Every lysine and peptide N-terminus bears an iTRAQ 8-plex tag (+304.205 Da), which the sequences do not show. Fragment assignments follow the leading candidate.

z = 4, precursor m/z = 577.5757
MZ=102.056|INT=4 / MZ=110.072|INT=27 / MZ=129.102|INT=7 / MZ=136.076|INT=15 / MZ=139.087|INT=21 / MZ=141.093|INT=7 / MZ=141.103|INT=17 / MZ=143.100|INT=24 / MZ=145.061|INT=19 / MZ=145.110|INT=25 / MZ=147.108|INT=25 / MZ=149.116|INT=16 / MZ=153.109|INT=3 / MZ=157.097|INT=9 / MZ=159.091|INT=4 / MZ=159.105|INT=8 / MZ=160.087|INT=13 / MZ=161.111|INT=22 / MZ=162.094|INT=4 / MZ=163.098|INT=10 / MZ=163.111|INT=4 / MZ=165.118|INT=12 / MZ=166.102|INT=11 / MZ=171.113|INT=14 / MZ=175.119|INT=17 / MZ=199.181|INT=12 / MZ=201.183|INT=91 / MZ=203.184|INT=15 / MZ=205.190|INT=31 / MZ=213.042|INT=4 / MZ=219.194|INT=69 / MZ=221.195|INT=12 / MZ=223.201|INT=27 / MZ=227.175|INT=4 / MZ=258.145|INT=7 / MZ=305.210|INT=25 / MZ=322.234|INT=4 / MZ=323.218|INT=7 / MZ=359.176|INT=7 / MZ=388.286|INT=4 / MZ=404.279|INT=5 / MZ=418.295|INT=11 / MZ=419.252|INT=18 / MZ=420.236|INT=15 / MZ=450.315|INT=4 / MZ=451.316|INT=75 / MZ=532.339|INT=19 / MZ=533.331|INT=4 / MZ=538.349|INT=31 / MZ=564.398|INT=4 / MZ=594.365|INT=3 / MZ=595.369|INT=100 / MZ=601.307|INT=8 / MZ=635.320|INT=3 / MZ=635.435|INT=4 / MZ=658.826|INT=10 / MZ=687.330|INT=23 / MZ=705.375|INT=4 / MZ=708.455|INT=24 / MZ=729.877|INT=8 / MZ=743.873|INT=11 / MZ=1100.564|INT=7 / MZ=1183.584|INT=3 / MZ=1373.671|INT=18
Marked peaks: imm. E at 102.056, int. LGS at 258.145, intact tag at 305.210, b1 at 420.236, y1 at 451.316, y2 at 538.349, y3 at 595.369, b7^2 at 601.307, b8^2 at 658.826, b9^2 at 687.330, b3 at 705.375, y4 at 708.455, b10^2 at 743.873, b6 at 1100.564, b7-H2O at 1183.584, b9 at 1373.671
ID: DRETFFTN[Deamidated]GLILGSK (98%)
Calculated monoisotopic mass: 2306.2732 Da; Error: +0.2 ppm; Intensity explained: 34%; Order taken from the database: R2-E3, T4-F6

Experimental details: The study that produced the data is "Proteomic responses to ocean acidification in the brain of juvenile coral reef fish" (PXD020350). Species of origin: Acanthochromis polyacanthus. Sample details: material: whole brain; time: juvenile, 5 weeks old; extract: protein, tryptic peptides, SCX fractionated; mixed channels: control and elevated CO2 (short-term, long-term, inter-generational) for sensitive and tolerant parental phenotypes. Enzymatic digestion was performed using trypsin. Data acquired on Q Exactive HF.